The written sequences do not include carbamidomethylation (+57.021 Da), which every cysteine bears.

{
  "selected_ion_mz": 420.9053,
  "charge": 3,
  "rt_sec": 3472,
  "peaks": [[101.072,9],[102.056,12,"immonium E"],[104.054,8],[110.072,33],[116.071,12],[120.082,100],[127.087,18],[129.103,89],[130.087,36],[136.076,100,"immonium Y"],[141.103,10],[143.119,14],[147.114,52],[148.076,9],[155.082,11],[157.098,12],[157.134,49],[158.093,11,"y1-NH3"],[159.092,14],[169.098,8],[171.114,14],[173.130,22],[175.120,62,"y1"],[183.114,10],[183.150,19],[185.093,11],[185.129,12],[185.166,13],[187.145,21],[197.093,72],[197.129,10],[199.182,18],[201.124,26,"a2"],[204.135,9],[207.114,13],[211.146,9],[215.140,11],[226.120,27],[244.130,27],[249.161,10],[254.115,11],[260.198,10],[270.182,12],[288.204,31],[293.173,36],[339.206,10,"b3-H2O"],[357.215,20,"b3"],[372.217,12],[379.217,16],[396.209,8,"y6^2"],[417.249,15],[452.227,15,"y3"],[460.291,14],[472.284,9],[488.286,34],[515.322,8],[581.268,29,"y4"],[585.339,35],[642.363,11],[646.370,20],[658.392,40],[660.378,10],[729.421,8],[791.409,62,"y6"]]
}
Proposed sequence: IDKIPIENYR [near certain]
Chemical formula: C57H93N15O17
Calculated mass: 1259.6874 Da
Precursor mass error: +5.3 ppm
Cleavages seen: 5 of 9
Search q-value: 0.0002
Protein: Translation factor GUF1, mitochondrial (GUF1, Q59P53)
Protein's organism: Candida albicans
Residues the ladder does not order: I1-K3, P5-I6, N8-Y9

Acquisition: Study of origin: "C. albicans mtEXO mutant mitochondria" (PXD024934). Sample organism: Candida albicans. The sample: material: isolated mitochondria; extract: FASP trypsin digest. Digestion was done with trypsin. Run on LTQ Orbitrap Elite, fragmented with HCD.